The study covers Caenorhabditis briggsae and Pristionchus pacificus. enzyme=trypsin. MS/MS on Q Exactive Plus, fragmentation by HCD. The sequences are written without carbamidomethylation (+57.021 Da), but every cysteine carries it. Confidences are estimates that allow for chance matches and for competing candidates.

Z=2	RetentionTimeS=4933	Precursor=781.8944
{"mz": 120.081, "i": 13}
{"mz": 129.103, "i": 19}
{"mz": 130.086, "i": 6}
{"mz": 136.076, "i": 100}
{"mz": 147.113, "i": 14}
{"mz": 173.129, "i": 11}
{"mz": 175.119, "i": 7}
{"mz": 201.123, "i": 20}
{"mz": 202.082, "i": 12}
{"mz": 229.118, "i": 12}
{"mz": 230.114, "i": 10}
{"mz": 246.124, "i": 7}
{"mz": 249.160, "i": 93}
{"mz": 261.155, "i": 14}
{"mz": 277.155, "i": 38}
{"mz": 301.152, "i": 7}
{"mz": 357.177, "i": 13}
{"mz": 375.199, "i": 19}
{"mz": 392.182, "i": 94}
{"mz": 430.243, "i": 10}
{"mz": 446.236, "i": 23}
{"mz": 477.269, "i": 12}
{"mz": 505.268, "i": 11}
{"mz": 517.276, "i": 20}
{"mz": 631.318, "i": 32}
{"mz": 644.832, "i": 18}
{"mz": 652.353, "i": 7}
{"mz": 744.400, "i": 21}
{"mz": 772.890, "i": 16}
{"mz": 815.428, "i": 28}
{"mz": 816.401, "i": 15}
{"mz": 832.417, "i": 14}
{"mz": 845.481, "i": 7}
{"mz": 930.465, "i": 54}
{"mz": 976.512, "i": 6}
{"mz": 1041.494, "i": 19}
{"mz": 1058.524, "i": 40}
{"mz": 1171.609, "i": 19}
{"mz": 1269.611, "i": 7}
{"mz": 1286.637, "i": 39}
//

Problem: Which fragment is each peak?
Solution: 129.103 = y1-H2O, 130.086 = y1-NH3, 136.076 = imm Y, 147.113 = y1, 201.123 = int(LD-CO), 229.118 = int(LD), 249.160 = a2, 261.155 = y2, 277.155 = b2, 357.177 = int(DLQ), 375.199 = y3, 392.182 = b3, 446.236 = y4, 477.269 = a4, 505.268 = b4, 517.276 = y5, 631.318 = y6, 744.400 = y7, 772.890 = p-H2O(2+), 930.465 = y9, 1041.494 = y10-NH3, 1058.524 = y10, 1171.609 = y11, 1269.611 = y12-NH3, 1286.637 = y12

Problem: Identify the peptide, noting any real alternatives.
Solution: YLDLQDALNAANNK (99%)

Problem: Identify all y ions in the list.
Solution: y1, y2, y3, y4, y5, y6, y7, y9, y10, y11 and y12.

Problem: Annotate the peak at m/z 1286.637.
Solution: That peak, m/z 1286.637, is y12: the last 12 residues (DLQDALNAANNK), charge 1+.

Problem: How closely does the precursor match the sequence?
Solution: The calculated value is m/z 781.8941, and the resulting error is +0.4 ppm.

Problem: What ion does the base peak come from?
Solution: m/z 136.076 = imm Y; the immonium ion of tyrosine.